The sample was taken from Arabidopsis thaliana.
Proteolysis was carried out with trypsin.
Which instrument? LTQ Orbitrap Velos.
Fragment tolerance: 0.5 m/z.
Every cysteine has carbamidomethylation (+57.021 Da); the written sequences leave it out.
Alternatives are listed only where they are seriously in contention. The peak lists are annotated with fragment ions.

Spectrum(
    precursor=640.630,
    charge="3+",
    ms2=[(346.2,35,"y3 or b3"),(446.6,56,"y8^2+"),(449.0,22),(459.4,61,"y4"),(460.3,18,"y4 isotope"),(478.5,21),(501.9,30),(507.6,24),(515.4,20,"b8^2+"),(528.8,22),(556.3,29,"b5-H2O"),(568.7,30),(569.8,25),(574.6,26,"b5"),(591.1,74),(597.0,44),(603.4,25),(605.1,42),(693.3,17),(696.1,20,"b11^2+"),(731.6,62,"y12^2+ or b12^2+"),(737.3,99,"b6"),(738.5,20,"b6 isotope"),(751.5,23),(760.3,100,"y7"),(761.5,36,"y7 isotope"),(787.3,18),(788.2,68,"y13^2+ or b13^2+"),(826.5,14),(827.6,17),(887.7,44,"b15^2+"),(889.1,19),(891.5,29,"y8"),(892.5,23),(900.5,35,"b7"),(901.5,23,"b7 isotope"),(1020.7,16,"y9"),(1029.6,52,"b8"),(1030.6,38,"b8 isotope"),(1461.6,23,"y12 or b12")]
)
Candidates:
1. [+26.0157]-TAFIDYYEMDDALQAK [0.65]
Observed mass: 1918.868 Da